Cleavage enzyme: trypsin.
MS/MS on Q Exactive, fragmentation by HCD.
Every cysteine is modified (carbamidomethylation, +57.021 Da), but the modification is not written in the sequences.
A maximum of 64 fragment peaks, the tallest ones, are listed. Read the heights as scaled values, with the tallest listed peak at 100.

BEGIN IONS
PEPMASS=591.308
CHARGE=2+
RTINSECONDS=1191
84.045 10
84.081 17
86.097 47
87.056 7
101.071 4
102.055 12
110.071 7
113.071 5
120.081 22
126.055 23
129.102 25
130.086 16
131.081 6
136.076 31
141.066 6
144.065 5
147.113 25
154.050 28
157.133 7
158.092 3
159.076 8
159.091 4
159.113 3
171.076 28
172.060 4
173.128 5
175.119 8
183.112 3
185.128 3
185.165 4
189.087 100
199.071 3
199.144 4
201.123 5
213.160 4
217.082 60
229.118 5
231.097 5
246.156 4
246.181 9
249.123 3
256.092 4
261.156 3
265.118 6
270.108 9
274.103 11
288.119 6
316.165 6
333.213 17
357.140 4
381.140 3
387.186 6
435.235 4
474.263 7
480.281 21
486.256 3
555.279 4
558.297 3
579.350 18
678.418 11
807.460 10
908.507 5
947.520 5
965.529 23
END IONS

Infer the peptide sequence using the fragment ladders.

The precursor sits at m/z 591.308 with charge 2+, so the neutral mass is 1180.601 Da.

y-ion series, C-terminus onward, starting at 19.018 (water plus a proton):
y1 147.113: +128.095 = K
y2 246.181: +99.068 = V
y3 333.213: +87.032 = S
y4 480.281: +147.068 = F
y5 579.350: +99.069 = V
y6 678.418: +99.068 = V
y7 807.460: +129.042 = E
y8 908.507: +101.047 = T
y9 965.529: +57.022 = G
Between the last y ion and the whole peptide (MH+): 216.08 = a gap (could be D + T, or E + S, in either order)

b ions: N-terminus first, starting mass one proton (1.007):
b2 217.082: +216.075 = a gap (could be D + T, or E + S, in either order)
b3 274.103: +57.021 = G

That gives [216.075 Da]GTEVVFSVK; these steps do not settle the rest.

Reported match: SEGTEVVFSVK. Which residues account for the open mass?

216.075 Da is SE, whose residues add up to 216.075.
The whole peptide comes to 1180.598 Da, against 1180.601 measured.

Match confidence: firm
Marked peaks: 147.113 = y1 +K; 246.181 = y2 +V; 333.213 = y3 +S; 480.281 = y4 +F; 579.350 = y5 +V; 678.418 = y6 +V; 807.460 = y7 +E; 908.507 = y8 +T; 965.529 = y9 +G; 217.082 = b2 +SE; 274.103 = b3 +G; 129.102 = y1-H2O; 130.086 = y1-NH3; 947.520 = y9-H2O; 474.263 = y9-H2O++; 199.071 = b2-H2O; 256.092 = b3-H2O; 357.140 = b4-H2O; 189.087 = a2; 131.081 = internal GT-CO; 141.066 = internal GT-H2O; 159.076 = internal GT; 199.144 = internal VV; 201.123 = internal EV-CO; 229.118 = internal EV; 231.097 = internal TE; 270.108 = internal EGT-H2O; 288.119 = internal EGT; 387.186 = internal GTEV; 84.045 = immonium E-H2O; 84.081 = immonium K-NH3; 102.055 = immonium E; 120.081 = immonium F